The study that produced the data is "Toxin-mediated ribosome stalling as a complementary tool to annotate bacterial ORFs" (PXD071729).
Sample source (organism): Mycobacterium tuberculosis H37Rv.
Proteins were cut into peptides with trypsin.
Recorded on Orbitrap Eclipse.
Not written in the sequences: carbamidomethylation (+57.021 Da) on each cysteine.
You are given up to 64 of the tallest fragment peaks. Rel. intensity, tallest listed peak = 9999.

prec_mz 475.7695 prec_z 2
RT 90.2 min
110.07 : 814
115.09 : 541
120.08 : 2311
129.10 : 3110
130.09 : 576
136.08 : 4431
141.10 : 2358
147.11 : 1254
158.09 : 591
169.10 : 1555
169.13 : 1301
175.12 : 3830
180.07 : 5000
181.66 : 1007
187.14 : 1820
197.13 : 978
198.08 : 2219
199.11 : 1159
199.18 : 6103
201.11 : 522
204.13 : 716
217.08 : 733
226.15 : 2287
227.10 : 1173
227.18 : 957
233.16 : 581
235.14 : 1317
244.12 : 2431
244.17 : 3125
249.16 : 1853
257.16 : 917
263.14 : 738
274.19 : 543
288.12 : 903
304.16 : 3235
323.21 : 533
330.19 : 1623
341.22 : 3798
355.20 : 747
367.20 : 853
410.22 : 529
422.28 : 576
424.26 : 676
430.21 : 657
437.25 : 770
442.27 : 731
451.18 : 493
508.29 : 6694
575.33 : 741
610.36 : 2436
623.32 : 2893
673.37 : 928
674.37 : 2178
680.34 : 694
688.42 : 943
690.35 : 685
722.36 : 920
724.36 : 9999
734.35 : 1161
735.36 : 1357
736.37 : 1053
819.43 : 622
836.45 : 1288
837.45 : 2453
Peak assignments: [(175.12, "y1 +R"), (274.19, "y2 +V"), (437.25, "y3 +Y"), (508.29, "y4 +A"), (623.32, "y5 +D"), (724.36, "y6 +T"), (837.45, "y7 +L"), (227.18, "b2 +LL"), (158.09, "y1-NH3"), (257.16, "y2-NH3"), (819.43, "y7-H2O"), (410.22, "y7-H2O++"), (199.18, "a2"), (288.12, "internal TDA"), (451.18, "internal TDAY"), (136.08, "immonium Y")]
First choice: LLTDAYVR, near certain
Molecular formula: C43H71N11O13
Error: +1.2 ppm
Intensity explained: 38%
Backbone bonds with an ion: 7 of 7
Source protein: Probable acyl-CoA dehydrogenase FadE4 (fadE4, P96414)
Position in protein: 290-297
Organism: Mycobacterium tuberculosis
Neutral mass: 949.524 Da